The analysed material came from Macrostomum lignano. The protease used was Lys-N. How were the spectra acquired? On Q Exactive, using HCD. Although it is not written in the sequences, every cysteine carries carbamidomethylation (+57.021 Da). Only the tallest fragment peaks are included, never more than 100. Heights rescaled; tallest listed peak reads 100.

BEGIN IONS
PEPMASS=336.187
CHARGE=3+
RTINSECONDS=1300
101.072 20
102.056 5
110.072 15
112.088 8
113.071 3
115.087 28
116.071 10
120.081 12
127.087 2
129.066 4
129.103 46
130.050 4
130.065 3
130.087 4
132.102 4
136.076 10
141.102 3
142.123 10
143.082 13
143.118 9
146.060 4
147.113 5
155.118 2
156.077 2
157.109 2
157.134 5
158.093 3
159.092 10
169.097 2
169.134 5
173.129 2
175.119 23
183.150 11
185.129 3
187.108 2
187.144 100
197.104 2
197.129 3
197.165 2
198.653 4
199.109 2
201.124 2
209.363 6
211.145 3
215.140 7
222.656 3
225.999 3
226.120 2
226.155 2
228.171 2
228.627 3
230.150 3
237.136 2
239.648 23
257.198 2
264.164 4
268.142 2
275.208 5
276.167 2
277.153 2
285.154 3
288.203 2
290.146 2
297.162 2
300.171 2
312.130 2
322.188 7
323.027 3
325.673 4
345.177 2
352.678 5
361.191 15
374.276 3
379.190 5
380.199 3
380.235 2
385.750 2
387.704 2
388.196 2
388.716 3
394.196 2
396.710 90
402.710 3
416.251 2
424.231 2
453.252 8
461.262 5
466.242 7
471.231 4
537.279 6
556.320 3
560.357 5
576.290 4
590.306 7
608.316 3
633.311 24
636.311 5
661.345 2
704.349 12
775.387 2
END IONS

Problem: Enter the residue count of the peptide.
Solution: 9 residues long.

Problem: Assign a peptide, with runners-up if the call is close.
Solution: TIAAGDRFR
Confidence: 99%
Not ruled out: none found

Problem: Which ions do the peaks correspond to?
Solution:
ion	m/z
a2	187.144
y7 2+	396.710
int. AA-CO	115.087
y5-NH3	633.311
y1	175.119
y3 2+	239.648
int. AG-CO	101.072
y6 2+	361.191
int. AA	143.082
y6-NH3	704.349
F immonium	120.081
y8 2+	453.252
R-NH3 immonium	112.088
y2	322.188
b2	215.140
y6-NH3 2+	352.678
y3-NH3	461.262
int. IA-CO	157.134
y4-NH3	576.290
int. AG	129.066
y5 2+	325.673
y1-NH3	158.093
int. IA	185.129
b2-H2O	197.129
y7-NH3 2+	388.196
y1-H2O	157.109
y7-H2O 2+	387.704
y7-NH3	775.387
y4 2+	297.162

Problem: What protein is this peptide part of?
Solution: Uncharacterized protein (BOX15_Mlig021811g1, A0A267E271), residues 299 to 307; number of other genes with the same peptide: 1.

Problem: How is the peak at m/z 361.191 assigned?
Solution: At m/z 361.191 the ion is y6 2+, which denotes the last 6 residues (AGDRFR), charge 2+.

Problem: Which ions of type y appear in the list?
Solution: y1, y2, y3, y4, y5, y6, y7 and y8.

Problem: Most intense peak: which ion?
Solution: You are looking at a2 at m/z 187.144, which corresponds to the first 2 residues (TI), charge 1+, minus CO.